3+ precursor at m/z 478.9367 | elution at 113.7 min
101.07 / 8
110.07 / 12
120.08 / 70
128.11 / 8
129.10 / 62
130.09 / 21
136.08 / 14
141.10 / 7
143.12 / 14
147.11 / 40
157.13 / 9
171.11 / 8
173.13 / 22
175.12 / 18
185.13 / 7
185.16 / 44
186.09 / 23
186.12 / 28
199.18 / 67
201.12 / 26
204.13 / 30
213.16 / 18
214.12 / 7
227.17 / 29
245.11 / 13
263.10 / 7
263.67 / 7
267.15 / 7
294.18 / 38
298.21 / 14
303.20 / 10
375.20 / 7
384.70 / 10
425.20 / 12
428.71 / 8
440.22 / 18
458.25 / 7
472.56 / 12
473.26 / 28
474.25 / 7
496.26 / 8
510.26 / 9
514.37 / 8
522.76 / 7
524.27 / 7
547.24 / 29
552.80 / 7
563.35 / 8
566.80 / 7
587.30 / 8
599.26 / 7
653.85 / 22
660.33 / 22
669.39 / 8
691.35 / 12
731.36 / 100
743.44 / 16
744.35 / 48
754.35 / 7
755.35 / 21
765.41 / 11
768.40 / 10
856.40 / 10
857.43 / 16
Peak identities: 147.11 (y1 +K) | 204.13 (y2 +G) | 303.20 (y3 +V) | 563.35 (y5 +FL) | 765.41 (y7 +SD) | 653.85 (y12^2) | 186.12 (b2 +KG) | 510.26 (b9^2) | 566.80 (b10^2 +L) | 129.10 (y1-H2O) | 130.09 (y1-NH3) | 141.10 (b3-H2O^2) | 473.26 (p-NH3^3) | 120.08 (imm. F)
Leading candidate: KGIDK(cam)ASDFLVGK
ID confidence: 55%
Alternative assignments: KGID(cam)KASDFLVGK - 10%
Positional isomers that this scan does not fully resolve.
Measured neutral mass: 1433.788 Da

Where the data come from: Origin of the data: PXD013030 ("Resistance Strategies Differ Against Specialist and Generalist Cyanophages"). Proteins were subjected to digestion with trypsin. The peptide ions were fragmented by HCD; the mass spectrometer was Q Exactive.